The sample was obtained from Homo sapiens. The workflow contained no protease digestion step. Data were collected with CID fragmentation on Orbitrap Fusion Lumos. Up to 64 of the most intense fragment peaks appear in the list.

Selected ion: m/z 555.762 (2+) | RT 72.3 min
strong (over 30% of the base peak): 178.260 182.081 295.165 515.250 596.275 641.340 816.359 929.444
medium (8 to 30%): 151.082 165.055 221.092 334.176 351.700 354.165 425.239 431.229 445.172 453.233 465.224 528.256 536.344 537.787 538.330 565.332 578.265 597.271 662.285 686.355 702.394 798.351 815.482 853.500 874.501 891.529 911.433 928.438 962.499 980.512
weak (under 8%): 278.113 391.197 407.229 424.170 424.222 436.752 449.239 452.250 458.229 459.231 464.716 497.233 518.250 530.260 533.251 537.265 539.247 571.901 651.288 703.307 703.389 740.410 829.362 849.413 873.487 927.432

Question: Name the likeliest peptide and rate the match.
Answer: FTSIM[Oxidation]GYLY
P(correct): 99%

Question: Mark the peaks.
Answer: 929.444: b8, 816.359: b7, 295.165: y2, 182.081: y1, 596.275: b5, 515.250: y4, 911.433: b8-H2O, 662.285: y5, 798.351: b7-H2O, 221.092: int(GY), 578.265: b5-H2O, 431.229: b4-H2O, 334.176: int(GYL), 449.239: b4, 458.229: y3

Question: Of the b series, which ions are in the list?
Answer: b4, b5, b7 and b8.

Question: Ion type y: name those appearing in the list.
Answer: y1, y2, y3, y4 and y5.

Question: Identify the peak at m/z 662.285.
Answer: That's y5 at m/z 662.285, in other words the last 5 residues (MGYLY), charge 1+.